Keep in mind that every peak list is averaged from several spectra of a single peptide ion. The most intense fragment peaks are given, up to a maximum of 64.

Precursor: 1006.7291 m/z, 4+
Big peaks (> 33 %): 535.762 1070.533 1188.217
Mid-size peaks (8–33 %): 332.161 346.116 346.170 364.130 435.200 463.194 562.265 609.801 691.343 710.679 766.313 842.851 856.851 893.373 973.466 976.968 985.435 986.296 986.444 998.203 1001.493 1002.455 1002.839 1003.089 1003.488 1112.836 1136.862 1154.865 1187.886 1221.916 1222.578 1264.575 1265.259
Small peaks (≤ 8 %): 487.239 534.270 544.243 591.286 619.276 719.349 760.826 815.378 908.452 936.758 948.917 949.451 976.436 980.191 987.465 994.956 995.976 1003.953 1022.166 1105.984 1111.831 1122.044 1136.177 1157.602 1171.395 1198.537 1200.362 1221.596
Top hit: MTMVVGVDESEHSFYALQWALQHFFPPGQPQQYR
How sure: 90%
Calculated mass: 4022.8872 Da; Matched intensity: 61%; Bonds covered: 13 of 33; Order not fixed by the main ion series: M1-T2, V7-E11, H12-Y15, A16-L17, Q18-W19, A20-L21, Q22-F25, P27-Q29, P30-R34
Fragment matches: 691.34 y5, 346.17 y5++, 973.47 y8, 487.24 y8++, 1070.53 y9, 535.76 y9++, 815.38 y13++, 949.45 y23+++, 1154.87 y29+++, 1187.89 y30+++, 1264.58 y32+++, 364.13 b3, 463.19 b4, 562.27 b5, 619.28 b6, 856.85 b15++, 948.92 b17++, 1105.98 b19++, 985.44 b25+++, 1111.83 b29+++, 346.12 b3-H2O, 544.24 b5-H2O, 766.31 b14-H2O++, 1003.95 b18-H2O++, 435.20 a4, 534.27 a5, 591.29 a6, 1002.46 precursor-NH3++++, 332.16 int. TMV, 1188.22 y30+++ isotope

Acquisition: The analysed material came from Zea mays. Dissociation method: CID.